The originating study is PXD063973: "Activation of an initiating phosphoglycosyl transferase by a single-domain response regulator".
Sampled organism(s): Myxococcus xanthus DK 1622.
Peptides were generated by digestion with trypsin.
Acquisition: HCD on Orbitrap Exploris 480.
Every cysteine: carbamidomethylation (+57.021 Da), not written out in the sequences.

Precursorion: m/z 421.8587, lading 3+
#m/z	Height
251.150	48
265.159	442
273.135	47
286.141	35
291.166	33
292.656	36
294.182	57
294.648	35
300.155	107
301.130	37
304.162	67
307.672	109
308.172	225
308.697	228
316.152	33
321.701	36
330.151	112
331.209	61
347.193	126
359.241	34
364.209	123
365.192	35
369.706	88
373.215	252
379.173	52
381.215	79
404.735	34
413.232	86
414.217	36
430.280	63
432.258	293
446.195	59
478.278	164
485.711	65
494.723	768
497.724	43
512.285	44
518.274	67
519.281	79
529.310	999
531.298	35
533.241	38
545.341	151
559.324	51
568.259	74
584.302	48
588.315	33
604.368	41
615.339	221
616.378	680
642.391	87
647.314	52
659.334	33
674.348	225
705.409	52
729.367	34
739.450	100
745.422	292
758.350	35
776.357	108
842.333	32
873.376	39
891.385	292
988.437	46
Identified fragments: {"y2+": 294.182, "y3+": 381.215, "y4+": 518.274, "y5+": 647.314, "y6+": 776.357, "y7+": 891.385, "y7++": 446.195, "y8+": 988.437, "y8++": 494.723, "y8+++": 330.151, "y9++": 568.259, "y9+++": 379.173, "y6-H2O+": 758.350, "y7-H2O+": 873.376, "y8-H2O++": 485.711}
Candidate peptides: {"GAFPDEEHSFK": 0.99}
Modifications: none; Molecular formula: C57H78N14O19; Intensity explained: 23%; Taxon: Myxococcus xanthus
Likely also present: LIHYPPLKER (3+, m/z 422.58): y2+ 304.162, y3+ 432.258, y4+ 545.341, y5+ 642.391, y6+ 739.450